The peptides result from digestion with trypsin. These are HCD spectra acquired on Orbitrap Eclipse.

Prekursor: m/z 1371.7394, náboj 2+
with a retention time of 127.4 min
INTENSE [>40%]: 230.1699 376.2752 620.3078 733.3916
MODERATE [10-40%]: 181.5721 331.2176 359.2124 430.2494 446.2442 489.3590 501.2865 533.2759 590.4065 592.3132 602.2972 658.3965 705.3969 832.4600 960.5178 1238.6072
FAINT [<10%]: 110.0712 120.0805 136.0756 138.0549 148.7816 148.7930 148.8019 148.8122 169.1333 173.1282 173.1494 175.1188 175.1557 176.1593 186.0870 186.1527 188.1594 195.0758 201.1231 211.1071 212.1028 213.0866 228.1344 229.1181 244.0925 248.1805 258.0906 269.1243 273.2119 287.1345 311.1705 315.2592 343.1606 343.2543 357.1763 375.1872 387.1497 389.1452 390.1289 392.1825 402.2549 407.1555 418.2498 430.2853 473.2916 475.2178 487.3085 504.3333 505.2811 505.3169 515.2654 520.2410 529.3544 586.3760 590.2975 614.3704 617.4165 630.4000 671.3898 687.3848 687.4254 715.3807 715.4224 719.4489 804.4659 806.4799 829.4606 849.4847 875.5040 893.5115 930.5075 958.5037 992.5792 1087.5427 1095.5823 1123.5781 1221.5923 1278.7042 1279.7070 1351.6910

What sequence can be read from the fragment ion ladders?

The 2+ precursor ion, m/z 1371.7394, has neutral mass 2741.464 Da.

Here is the y series, read from the C-terminus and starting from water plus a proton (19.018):
y1 376.2752: +357.2574 = K(+229.16)
y2 489.3590: +113.0838 = L/I
y3 590.4065: +101.0475 = T
y4 719.4489: +129.0424 = E
y5 806.4799: +87.0310 = S
y6 893.5115: +87.0316 = S
y7 992.5792: +99.0677 = V
y 1278.7042: +286.1250 = a gap, left open
The last y ion falls 1463.77 short of MH+, which corresponds to a gap, left open

b series from the N-terminal end, starting value H+ (1.007):
b1 359.2124: +358.2051 = E with the terminal +229.16
b2 446.2442: +87.0318 = S
b3 533.2759: +87.0317 = S
b4 620.3078: +87.0319 = S
b5 733.3916: +113.0838 = L/I
b6 832.4600: +99.0684 = V
b7 960.5178: +128.0578 = Q
b8 1123.5781: +163.0603 = Y
b9 1238.6072: +115.0291 = D
b10 1351.6910: +113.0838 = L/I

Between the cleavages of b 1351.6910 and y 1278.7042, by the precursor mass: 113.08 = L/I

That gives [TMT6plex]-ESSSLVQYDLL[286.1250 Da]VSSETLK[TMT6plex]; these steps do not settle the rest. Each L may be isoleucine.

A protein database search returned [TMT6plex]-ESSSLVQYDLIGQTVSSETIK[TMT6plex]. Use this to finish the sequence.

286.1250 = GQT (calculated 286.128)
Calculated mass 2741.474 Da; observed 2741.464 Da.

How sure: almost certain
Peak labels: 376.2752 [y1 +K[TMT6plex]], 489.3590 [y2 +I], 590.4065 [y3 +T], 719.4489 [y4 +E], 806.4799 [y5 +S], 893.5115 [y6 +S], 992.5792 [y7 +V], 1278.7042 [y10 +GQT], 359.2124 [b1 +[TMT6plex]-E], 446.2442 [b2 +S], 533.2759 [b3 +S], 620.3078 [b4 +S], 733.3916 [b5 +L], 832.4600 [b6 +V], 960.5178 [b7 +Q], 1123.5781 [b8 +Y], 1238.6072 [b9 +D], 1351.6910 [b10 +L], 875.5040 [y6-H2O], 515.2654 [b3-H2O], 602.2972 [b4-H2O], 715.3807 [b5-H2O], 1221.5923 [b9-NH3], 331.2176 [a1], 418.2498 [a2], 505.2811 [a3], 592.3132 [a4], 705.3969 [a5], 804.4659 [a6], 1095.5823 [a8], 173.1282 [internal SL-CO], 186.0870 [internal GQ], 201.1231 [internal SL], 228.1344 [internal VQ], 229.1181 [internal DL], 269.1243 [internal GQT-H2O], 287.1345 [internal GQT], 375.1872 [internal SSSL], 392.1825 [internal YDL], 407.1555 [internal QYD], 520.2410 [internal QYDL], 136.0756 [Y immonium], 230.1699 [intact tag], 1279.7070 [y10 isotope]